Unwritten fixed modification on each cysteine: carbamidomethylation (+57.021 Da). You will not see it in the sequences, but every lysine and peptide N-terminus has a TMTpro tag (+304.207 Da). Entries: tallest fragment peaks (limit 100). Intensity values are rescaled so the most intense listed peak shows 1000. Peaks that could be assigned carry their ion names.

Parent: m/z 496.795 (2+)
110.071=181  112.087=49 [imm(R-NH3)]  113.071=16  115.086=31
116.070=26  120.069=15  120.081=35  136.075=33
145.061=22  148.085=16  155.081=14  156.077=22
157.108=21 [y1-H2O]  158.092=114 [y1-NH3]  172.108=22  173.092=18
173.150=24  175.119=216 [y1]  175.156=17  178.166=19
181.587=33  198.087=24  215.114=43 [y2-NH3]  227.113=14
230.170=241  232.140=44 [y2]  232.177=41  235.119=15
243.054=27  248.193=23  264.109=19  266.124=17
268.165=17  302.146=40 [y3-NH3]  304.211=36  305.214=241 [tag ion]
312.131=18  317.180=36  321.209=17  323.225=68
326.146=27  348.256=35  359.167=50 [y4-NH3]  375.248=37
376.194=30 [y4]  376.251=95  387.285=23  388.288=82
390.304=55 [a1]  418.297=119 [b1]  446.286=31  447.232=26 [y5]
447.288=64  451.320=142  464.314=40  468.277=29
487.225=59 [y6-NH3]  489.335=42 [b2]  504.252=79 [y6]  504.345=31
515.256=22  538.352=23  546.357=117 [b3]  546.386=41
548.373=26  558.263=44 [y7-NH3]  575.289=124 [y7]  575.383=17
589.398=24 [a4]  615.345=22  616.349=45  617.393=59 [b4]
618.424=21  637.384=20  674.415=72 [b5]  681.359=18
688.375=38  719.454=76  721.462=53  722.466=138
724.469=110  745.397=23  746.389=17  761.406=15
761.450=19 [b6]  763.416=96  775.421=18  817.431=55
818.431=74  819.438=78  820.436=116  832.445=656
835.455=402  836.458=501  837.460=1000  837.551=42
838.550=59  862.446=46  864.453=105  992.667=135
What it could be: {"LAGAGSGR": "near certain"}
Modified residues: only the fixed ones
Chemical formula: C35[13C]7H74N12[15N]2O13
Calculated mass: 991.5735 Da
Intensity explained: 22%
Bond coverage: 7 of 7
Organism: Mus musculus

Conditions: Organism(s): Mus musculus. Conditions of this sample: material: chondrocytes; extract: total protein (unenriched); fraction: 05. The peptides come from proteins digested with trypsin. Which instrument? Orbitrap Fusion Lumos.